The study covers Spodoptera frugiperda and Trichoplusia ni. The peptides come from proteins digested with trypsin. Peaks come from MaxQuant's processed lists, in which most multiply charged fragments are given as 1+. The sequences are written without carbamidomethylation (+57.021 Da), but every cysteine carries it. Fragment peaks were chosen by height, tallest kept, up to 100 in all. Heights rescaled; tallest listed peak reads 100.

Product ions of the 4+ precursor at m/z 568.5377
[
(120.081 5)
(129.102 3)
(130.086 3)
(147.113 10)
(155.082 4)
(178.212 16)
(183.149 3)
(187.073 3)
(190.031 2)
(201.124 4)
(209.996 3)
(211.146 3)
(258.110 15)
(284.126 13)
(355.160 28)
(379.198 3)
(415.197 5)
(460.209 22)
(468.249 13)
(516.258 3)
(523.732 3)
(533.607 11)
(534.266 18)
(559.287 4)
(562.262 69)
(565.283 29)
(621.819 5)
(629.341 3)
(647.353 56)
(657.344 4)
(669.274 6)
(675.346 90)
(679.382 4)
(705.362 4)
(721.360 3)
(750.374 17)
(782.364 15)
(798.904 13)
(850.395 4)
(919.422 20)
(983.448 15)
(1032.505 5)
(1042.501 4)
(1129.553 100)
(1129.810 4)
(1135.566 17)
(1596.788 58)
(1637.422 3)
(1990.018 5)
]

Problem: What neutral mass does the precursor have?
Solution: Subtract 1.00728 from the m/z and multiply the result by 4: 2270.122 Da.

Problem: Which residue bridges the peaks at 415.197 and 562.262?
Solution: Taking the difference yields 147.065, in agreement with phenylalanine (F), residue mass 147.068.

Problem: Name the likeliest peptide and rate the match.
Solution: EREFLPGEAIPIHIDEYDK, very strong, 99%

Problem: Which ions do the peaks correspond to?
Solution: [(1129.55, "y9"), (675.35, "b5"), (562.26, "b4"), (1596.79, "y14"), (647.35, "a5"), (565.28, "y9++"), (355.16, "internal-PGEA"), (460.21, "y7++"), (919.42, "y7"), (534.27, "a4"), (750.37, "y13++"), (782.36, "y6"), (258.11, "internal-GEA"), (798.90, "y14++"), (284.13, "internal-PGE"), (468.25, "internal-PGEAI"), (147.11, "y1"), (669.27, "y5"), (415.20, "b3"), (621.82, "y10++"), (1032.51, "y8"), (120.08, "immonium F"), (657.34, "y11++"), (155.08, "internal-PG"), (705.36, "internal-PIHIDE"), (211.15, "internal-LP"), (129.10, "y1-H2O"), (130.09, "y1-NH3"), (183.15, "internal-LP-CO"), (187.07, "internal-GE")]

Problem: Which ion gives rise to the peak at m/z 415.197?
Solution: The peak at m/z 415.197 is assigned to b3, which represents the first 3 residues (ERE), charge 1+.

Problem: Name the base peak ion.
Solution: At m/z 1129.553: y9, corresponding to the last 9 residues (PIHIDEYDK), charge 1+.